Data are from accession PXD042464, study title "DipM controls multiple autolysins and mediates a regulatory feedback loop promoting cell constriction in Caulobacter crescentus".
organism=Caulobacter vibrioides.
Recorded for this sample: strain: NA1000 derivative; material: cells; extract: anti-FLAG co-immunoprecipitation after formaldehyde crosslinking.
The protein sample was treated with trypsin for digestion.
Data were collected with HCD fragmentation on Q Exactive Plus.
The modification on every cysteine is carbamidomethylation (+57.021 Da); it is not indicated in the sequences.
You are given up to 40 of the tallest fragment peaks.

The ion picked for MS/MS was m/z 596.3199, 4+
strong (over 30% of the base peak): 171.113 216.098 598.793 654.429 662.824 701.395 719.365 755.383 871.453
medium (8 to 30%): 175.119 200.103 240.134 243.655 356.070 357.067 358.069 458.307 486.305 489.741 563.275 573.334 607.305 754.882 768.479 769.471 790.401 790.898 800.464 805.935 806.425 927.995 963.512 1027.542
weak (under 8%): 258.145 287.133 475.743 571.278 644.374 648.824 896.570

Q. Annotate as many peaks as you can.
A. 175.119 is y1+, 458.307 is y4+, 654.429 is y6+, 768.479 is y7+, 896.570 is y8+, 805.935 is y14++, 927.995 is y16++, 963.512 is y17++, 1027.542 is y19++, 171.113 is b2+, 258.145 is b3+, 240.134 is b3-H2O+, 200.103 is internal AGA, 216.098 is internal SAG, 287.133 is internal SAGA

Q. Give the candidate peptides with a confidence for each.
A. GISAGAALMVDRDNDKNPVVALR
Match probability: 99%
Likely also present: LRDADAAAGHFAQIAAVGASPITR [z=4] - 486.305 is y4+, 573.334 is y5+, 644.374 is y6+, 701.395 is y7+, 800.464 is y8+